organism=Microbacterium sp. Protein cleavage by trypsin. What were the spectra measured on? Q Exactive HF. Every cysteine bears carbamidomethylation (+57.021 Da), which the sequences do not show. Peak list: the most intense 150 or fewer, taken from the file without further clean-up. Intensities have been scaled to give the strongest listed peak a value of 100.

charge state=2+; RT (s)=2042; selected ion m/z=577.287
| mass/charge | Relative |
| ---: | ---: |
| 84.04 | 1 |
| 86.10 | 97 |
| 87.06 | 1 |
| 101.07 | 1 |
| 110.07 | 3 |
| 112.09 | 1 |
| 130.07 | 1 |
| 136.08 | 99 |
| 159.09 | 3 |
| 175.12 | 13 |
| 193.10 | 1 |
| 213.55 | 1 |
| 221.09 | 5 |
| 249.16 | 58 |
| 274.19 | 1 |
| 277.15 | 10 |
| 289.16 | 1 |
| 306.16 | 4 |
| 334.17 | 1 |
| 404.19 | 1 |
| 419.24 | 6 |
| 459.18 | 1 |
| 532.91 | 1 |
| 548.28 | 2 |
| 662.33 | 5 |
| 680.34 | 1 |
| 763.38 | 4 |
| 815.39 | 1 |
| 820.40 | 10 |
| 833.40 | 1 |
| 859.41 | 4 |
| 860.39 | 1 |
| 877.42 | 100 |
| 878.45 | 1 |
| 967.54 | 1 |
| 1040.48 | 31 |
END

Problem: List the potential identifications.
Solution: IYGGTNEIMR (99%)

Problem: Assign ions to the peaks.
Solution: imm. E-H2O 84.04, imm. L/I 86.10, imm. N 87.06, imm. R-NH3 112.09, imm. Y 136.08, y1 175.12, int(YG-CO) 193.10, int(YG) 221.09, a2 249.16, b2 277.15, y2 306.16, b3 334.17, y3 419.24, y4 548.28, y5 662.33, y6 763.38, y7 820.40, y8-H2O 859.41, y8-NH3 860.39, y8 877.42, y9 1040.48